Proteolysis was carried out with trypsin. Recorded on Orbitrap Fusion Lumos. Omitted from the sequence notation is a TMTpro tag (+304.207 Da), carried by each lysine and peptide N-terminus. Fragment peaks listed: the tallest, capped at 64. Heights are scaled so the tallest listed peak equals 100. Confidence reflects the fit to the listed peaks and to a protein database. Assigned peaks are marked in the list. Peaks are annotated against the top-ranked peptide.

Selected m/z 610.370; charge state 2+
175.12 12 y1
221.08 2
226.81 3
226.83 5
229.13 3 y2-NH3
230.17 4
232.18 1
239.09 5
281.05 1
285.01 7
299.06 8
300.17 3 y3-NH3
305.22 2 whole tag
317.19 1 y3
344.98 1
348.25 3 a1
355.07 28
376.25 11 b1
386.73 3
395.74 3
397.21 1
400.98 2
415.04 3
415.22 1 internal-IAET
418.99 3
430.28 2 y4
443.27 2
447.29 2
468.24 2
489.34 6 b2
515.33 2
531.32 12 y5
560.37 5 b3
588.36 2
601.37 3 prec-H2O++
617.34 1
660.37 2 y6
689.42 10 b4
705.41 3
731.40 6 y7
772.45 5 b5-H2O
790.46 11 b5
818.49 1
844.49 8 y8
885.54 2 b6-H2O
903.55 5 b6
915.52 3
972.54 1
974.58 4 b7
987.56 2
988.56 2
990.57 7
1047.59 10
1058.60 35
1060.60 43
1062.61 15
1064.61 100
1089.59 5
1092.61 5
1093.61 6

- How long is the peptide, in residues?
  9 amino acid residues.

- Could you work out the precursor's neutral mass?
  It is 1218.725 Da, since (m/z − 1.00728) × 2 gives that value.

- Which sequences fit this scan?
  AIAETLAAR 99%